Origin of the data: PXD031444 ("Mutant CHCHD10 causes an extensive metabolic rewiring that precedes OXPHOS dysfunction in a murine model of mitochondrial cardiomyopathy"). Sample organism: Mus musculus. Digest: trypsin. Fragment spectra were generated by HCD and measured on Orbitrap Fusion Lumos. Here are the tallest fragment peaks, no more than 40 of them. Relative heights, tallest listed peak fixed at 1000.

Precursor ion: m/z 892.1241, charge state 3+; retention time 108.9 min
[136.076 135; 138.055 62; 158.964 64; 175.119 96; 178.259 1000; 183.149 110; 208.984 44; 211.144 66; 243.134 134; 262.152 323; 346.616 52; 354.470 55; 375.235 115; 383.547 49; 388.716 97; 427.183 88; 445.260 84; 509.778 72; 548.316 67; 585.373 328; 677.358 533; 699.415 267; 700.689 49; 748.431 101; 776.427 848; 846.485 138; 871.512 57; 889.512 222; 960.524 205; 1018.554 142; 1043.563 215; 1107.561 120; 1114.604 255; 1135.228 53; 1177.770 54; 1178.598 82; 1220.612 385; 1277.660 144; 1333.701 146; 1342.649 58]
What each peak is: 175.12 -> y1 +R, 262.15 -> y2 +S, 375.24 -> y3 +I, 585.37 -> y5 +PI, 699.42 -> y6 +N, 846.49 -> y7 +F, 960.52 -> y8 +N, 1107.56 -> y9 +M(+15.99), 1178.60 -> y10 +A, 548.32 -> b2 +(+304.21)-GW, 677.36 -> b3 +E, 776.43 -> b4 +V, 889.51 -> b5 +L, 1018.55 -> b6 +E, 1220.61 -> b8 +SD, 1333.70 -> b9 +L, 1043.56 -> y9-CH4SO, 1114.60 -> y10-CH4SO, 1277.66 -> y11-CH4SO, 748.43 -> a4, 183.15 -> int PI-CO, 211.14 -> int PI, 243.13 -> int LE, 136.08 -> imm Y
Leading candidate: (+304.21)-GWEVLESDLYAM(+15.99)NFNPIISR, 99%
Molecular formula: C115[13C]7H185N27[15N]2O36S
Bond coverage: 16 of 19
Source protein: NAD(P)H dehydrogenase [quinone] 1 (Nqo1, Q64669)
Residues: 34-53
Species: Mus musculus
Observed mass: 2673.350 Da
Residues whose order the peaks leave open: G1-W2, S7-D8, P16-I17